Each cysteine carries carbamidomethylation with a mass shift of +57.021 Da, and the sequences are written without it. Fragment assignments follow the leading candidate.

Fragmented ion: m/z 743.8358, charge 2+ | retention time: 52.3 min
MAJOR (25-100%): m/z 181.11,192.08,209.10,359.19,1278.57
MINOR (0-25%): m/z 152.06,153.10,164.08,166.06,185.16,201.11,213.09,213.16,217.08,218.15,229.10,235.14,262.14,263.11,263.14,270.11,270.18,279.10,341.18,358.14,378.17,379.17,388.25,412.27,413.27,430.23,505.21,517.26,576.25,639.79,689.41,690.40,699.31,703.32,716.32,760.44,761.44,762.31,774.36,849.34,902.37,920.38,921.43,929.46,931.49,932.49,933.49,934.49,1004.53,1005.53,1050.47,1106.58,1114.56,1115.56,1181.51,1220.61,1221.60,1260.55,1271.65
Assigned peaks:
| m/z | ion |
|---|---|
| 262.14 | y2+ |
| 359.19 | y3+ |
| 430.23 | y4+ |
| 517.26 | y5+ |
| 703.32 | y7+ |
| 774.36 | y8+ |
| 921.43 | y9+ |
| 1050.47 | y10+ |
| 1181.51 | y11+ |
| 1278.57 | y12+ |
| 639.79 | y12++ |
| 209.10 | b2+ |
| 341.18 | y3-H2O+ |
| 379.17 | y8-NH3++ |
| 1260.55 | y12-H2O+ |
| 699.31 | y13-H2O++ |
| 181.11 | a2+ |
| 201.11 | int. PM-CO |
| 213.09 | int. PD |
| 217.08 | int. ES |
| 229.10 | int. PM |
| 358.14 | int. PME |
| 505.21 | int. PMEF |
| 576.25 | int. PMEFA |
Assignment: AHPMEFAGESAPDK
Match confidence: 0.99
Close rivals: nothing close
Formula: C64H95N17O22S | Monoisotopic mass: 1485.6558 Da | Error: +0.8 ppm | Explained intensity: 58% | Bonds covered: 10 of 13 | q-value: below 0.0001 | From protein: Metallopeptidase, family M24 (SPO2857, Q5LPJ1) | Organism: Ruegeria pomeroyi | Order not fixed by the main ion series: A1-H2, G8-E9, D13-K14

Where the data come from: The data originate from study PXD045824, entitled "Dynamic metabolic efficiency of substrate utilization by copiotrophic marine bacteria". Species listed for the study: Alteromonas macleodii and Ruegeria pomeroyi DSS-3. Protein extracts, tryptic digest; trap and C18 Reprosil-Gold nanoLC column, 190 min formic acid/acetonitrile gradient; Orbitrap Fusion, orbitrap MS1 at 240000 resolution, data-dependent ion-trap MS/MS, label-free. The sample: strain: DSS-3; material: cells; medium: glucose + acetate. The peptides come from proteins digested with trypsin. The peptides were measured on Orbitrap Fusion.